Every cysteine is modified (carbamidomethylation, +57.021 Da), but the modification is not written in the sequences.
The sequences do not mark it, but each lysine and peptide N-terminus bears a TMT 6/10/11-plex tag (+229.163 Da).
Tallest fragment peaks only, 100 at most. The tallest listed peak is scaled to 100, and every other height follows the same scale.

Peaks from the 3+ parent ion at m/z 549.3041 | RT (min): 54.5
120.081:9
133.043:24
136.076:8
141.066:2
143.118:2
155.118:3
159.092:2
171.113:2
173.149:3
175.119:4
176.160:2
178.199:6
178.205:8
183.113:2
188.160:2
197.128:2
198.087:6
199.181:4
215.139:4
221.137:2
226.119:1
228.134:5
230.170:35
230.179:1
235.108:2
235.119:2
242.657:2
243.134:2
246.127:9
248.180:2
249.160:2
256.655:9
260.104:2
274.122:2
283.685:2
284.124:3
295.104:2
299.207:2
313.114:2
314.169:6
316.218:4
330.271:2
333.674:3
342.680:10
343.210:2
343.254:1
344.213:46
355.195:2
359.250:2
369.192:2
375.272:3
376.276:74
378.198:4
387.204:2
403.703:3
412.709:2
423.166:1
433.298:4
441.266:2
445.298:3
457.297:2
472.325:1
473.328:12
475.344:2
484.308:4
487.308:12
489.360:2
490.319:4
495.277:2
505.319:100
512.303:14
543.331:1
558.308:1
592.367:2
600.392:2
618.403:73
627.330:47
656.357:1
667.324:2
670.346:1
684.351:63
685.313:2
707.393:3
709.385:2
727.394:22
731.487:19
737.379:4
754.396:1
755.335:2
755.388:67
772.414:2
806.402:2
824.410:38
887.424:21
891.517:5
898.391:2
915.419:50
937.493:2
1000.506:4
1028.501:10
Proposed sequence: NPADGACLLEK
Probability: 99%
Modifications: only the fixed ones
Molecular formula: C65[13C]8H122N16[15N]2O22S
Monoisotopic mass: 1644.8911 Da
Precursor error: -0.4 ppm
Bonds covered: 10 of 10
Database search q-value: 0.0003
Residues whose order the peaks leave open: none
Assigned peaks:
mz,ion
376.276,y1
505.319,y2
618.403,y3
731.487,y4
891.517,y5
344.213,b1
441.266,b2
512.303,b3
627.330,b4
684.351,b5
755.388,b6
915.419,b7
1028.501,b8
359.250,y1-NH3
487.308,y2-H2O
600.392,y3-H2O
495.277,b3-NH3
667.324,b5-NH3
737.379,b6-H2O
898.391,b7-NH3
316.218,a1
484.308,a3
656.357,a5
727.394,a6
887.424,a7
1000.506,a8
215.139,internal LE-CO
243.134,internal LE
246.127,internal CL-CO
274.122,internal CL
284.124,internal PAD
387.204,internal CLL
133.043,Imm-C(cam)
230.170,whole tag

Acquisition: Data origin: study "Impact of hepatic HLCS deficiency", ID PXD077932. The biological material was derived from Mus musculus. Conditions of this sample: run type: fraction series; material: liver; genotype: Hlcs floxed; time: 24 h fasted; tmt mix: eGFP-injected control and iCre-injected Hlcs liver knockout; fraction: 3. The proteins had been digested by trypsin. Instrument: Orbitrap Fusion Lumos, HCD.